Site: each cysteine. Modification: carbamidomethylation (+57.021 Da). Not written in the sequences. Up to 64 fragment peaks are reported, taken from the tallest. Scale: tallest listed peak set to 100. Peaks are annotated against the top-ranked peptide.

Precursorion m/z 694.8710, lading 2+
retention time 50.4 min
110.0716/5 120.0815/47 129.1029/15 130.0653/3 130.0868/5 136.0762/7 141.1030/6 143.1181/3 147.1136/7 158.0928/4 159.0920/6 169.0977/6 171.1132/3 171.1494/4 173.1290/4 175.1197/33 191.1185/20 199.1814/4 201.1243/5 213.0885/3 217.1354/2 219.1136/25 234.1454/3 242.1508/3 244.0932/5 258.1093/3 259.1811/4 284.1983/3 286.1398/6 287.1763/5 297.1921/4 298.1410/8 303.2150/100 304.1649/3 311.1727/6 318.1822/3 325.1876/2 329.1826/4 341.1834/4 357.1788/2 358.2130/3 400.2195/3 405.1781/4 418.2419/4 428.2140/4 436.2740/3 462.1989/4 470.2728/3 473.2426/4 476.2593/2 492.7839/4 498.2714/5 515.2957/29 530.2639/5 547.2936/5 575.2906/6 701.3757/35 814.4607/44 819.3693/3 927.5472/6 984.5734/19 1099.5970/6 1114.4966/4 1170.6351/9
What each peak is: [(175.1197, "y1 +R"), (303.2150, "y2 +K"), (418.2419, "y3 +D"), (515.2957, "y4 +P"), (701.3757, "y5 +W"), (814.4607, "y6 +L"), (927.5472, "y7 +I"), (984.5734, "y8 +G"), (492.7839, "y8^2+"), (1099.5970, "y9 +D"), (1170.6351, "y10 +A"), (219.1136, "b2 +FA"), (405.1781, "b4 +AD"), (462.1989, "b5 +G"), (575.2906, "b6 +I"), (158.0928, "y1-17"), (498.2714, "y4-17"), (191.1185, "a2"), (547.2936, "a6"), (143.1181, "GI-28 internal"), (171.1132, "GI internal"), (213.0885, "PD internal"), (244.0932, "ADG internal"), (258.1093, "AAD internal"), (284.1983, "GIL internal"), (286.1398, "DGI internal"), (341.1834, "PDK internal"), (357.1788, "ADGI internal"), (120.0815, "imm F"), (159.0920, "imm W")]
Plausible peptides:
* FAADGILWPDKR 99%
PTMs: none; Monoisotopic mass: 1387.7248 Da; Matched intensity: 74%; Neutral mass: 1387.727 Da; Residues the ladder does not order: F1-A2

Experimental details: The sample was prepared from Homo sapiens. The peptide ions were fragmented by HCD.